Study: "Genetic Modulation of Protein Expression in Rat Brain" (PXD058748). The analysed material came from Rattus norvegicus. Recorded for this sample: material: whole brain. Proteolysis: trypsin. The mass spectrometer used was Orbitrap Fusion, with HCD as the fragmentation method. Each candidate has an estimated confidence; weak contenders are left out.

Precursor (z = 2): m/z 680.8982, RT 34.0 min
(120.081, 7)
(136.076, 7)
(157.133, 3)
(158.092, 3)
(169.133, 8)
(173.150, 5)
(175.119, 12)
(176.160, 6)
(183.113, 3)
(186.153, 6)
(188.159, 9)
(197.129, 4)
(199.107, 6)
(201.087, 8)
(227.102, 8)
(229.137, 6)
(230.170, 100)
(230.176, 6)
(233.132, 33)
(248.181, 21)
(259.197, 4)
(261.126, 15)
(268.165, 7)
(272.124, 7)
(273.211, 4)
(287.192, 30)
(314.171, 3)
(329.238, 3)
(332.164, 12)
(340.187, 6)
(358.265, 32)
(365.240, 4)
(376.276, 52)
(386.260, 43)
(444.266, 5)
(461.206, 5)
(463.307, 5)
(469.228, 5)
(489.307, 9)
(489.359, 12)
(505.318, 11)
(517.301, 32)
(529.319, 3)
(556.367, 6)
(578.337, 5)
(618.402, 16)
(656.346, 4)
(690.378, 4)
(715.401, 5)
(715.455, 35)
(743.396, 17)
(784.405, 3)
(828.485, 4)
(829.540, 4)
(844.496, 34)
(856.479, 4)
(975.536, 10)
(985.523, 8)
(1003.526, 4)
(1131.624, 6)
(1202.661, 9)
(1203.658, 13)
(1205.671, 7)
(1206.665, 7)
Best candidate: [TMT6plex]-GVMPELEK[TMT6plex]
Estimated confidence: firm
PTMs: a TMT 6/10/11-plex tag on the N-terminus and a TMT 6/10/11-plex tag on K8
Chemical formula: C55[13C]8H107N11[15N]2O17S
Precursor mass error: -1.4 ppm
Intensity explained: 55%
Residues the ladder does not order: P4-E5
Peak assignments:
(120.081, 7) unassigned
(136.076, 7) unassigned
(157.133, 3) unassigned
(158.092, 3) unassigned
(169.133, 8) unassigned
(173.150, 5) unassigned
(175.119, 12) unassigned
(176.160, 6) unassigned
(183.113, 3) unassigned
(186.153, 6) unassigned
(188.159, 9) unassigned
(197.129, 4) unassigned
(199.107, 6) unassigned
(201.087, 8) unassigned
(227.102, 8) unassigned
(229.137, 6) unassigned
(230.170, 100) cleaved tag
(230.176, 6) unassigned
(233.132, 33) unassigned
(248.181, 21) unassigned
(259.197, 4) a_1
(261.126, 15) unassigned
(268.165, 7) unassigned
(272.124, 7) unassigned
(273.211, 4) unassigned
(287.192, 30) b_1
(314.171, 3) unassigned
(329.238, 3) unassigned
(332.164, 12) unassigned
(340.187, 6) int(PEL)
(358.265, 32) a_2
(365.240, 4) unassigned
(376.276, 52) y_1
(386.260, 43) b_2
(444.266, 5) unassigned
(461.206, 5) unassigned
(463.307, 5) unassigned
(469.228, 5) int(PELE)
(489.307, 9) a_3
(489.359, 12) unassigned
(505.318, 11) y_2
(517.301, 32) b_3
(529.319, 3) unassigned
(556.367, 6) unassigned
(578.337, 5) unassigned
(618.402, 16) y_3
(656.346, 4) unassigned
(690.378, 4) unassigned
(715.401, 5) a_5
(715.455, 35) unassigned
(743.396, 17) b_5
(784.405, 3) unassigned
(828.485, 4) a_6
(829.540, 4) unassigned
(844.496, 34) y_5
(856.479, 4) b_6
(975.536, 10) y_6
(985.523, 8) b_7
(1003.526, 4) unassigned
(1131.624, 6) unassigned
(1202.661, 9) unassigned
(1203.658, 13) unassigned
(1205.671, 7) unassigned
(1206.665, 7) unassigned